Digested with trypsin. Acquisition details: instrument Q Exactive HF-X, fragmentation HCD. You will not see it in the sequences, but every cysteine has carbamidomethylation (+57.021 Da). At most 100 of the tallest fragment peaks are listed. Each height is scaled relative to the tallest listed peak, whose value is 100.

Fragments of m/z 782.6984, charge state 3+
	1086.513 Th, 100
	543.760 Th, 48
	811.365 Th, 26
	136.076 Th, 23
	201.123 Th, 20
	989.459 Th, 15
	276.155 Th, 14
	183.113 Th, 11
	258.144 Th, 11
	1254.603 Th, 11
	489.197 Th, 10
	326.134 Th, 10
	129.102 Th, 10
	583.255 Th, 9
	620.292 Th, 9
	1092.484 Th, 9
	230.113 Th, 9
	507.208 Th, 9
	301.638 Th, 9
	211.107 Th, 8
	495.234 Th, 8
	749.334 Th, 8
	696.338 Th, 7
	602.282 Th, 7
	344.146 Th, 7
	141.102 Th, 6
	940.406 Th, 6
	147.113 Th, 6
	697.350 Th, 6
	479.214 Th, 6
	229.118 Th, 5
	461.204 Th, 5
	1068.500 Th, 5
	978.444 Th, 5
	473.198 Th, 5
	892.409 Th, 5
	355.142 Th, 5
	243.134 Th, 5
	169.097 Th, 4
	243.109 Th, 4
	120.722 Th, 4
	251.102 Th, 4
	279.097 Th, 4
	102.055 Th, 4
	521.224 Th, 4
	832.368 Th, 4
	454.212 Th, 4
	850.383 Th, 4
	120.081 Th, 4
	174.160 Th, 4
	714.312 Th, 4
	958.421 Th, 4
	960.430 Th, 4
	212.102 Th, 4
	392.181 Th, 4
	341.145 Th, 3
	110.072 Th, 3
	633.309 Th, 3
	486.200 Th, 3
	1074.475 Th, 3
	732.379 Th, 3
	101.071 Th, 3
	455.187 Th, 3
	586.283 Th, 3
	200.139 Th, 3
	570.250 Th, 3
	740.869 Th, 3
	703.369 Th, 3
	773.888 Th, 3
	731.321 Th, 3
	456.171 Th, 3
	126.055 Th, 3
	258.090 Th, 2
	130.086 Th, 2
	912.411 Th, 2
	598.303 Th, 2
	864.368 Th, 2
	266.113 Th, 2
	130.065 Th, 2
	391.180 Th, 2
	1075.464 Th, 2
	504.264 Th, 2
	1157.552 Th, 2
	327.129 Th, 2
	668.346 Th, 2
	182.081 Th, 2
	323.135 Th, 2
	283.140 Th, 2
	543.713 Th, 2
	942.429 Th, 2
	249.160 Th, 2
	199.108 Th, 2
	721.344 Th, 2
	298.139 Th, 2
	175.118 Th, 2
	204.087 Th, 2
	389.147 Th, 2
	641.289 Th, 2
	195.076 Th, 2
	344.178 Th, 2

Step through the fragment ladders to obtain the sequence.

The neutral mass calculated from the precursor m/z 782.6984 and charge 3+ is 2345.073 Da.

y series | from C-terminus | start H2O + H+ (19.018):
y1 147.113: +128.095 = K
y2 276.155: +129.042 = E
y3 391.180: +115.025 = D
y4 504.264: +113.084 = L/I
y5 633.309: +129.045 = E
y6 732.379: +99.070 = V
y7 892.409: +160.030 = C(+57.02)
y8 989.459: +97.050 = P
y9 1086.513: +97.054 = P
y10 1157.552: +71.039 = A
y11 1254.603: +97.051 = P
From the final y ion to the full peptide (MH+): 1091.48 = a gap, left open

Series: b; read from: N-terminus; start: a proton (1.007):
b2 229.118: +228.111 = perhaps D + L/I, or E + V, or M + P (order unknown)
b3 344.146: +115.028 = D
b4 507.208: +163.062 = Y
b5 620.292: +113.084 = L/I
b6 749.334: +129.042 = E
b7 850.383: +101.049 = T
b8 978.444: +128.061 = Q
b9 1092.484: +114.040 = N

Reading, N- to C-terminus: <gap 228.111>DYLETQNPAPPCVELDEK (unresolved stretches are given as masses). Each L may be isoleucine.

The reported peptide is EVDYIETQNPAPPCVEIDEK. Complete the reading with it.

EV weighs 228.111, for the gap of 228.111.
Whole peptide: calculated 2345.073 Da, measured 2345.073.

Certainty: 99%
Fragment annotation: 101.071 is immonium Q, 102.055 is a1, 129.102 is y1-H2O, 130.086 is y1-NH3, 136.076 is immonium Y, 141.102 is internal PA-CO, 147.113 is y1, 169.097 is internal PA, 201.123 is a2, 211.107 is b2-H2O, 212.102 is internal NP, 229.118 is b2, 230.113 is internal TQ, 243.109 is internal QN, 243.134 is internal IE, 251.102 is internal DY-CO, 258.090 is internal PC, 258.144 is y2-H2O, 276.155 is y2, 279.097 is internal DY, 283.140 is internal NPA, 326.134 is b3-H2O, 344.146 is b3, 355.142 is internal PPC, 389.147 is internal CVE, 391.180 is y3, 392.181 is internal DYI, 454.212 is internal PPCV, 473.198 is internal ETQN, 479.214 is a4, 486.200 is internal PCVE, 489.197 is b4-H2O, 495.234 is y8^2, 504.264 is y4, 507.208 is b4, 521.224 is internal DYIE, 543.760 is y9^2, 583.255 is internal PPCVE, 602.282 is b5-H2O, 620.292 is b5, 633.309 is y5, 696.338 is internal PPCVEI, 714.312 is internal PCVEID, 721.344 is a6, 731.321 is b6-H2O, 732.379 is y6, 749.334 is b6, 832.368 is b7-H2O, 850.383 is b7, 892.409 is y7, 960.430 is b8-H2O, 978.444 is b8, 989.459 is y8, 1068.500 is y9-H2O, 1074.475 is b9-H2O, 1075.464 is b9-NH3, 1086.513 is y9, 1092.484 is b9, 1157.552 is y10, 1254.603 is y11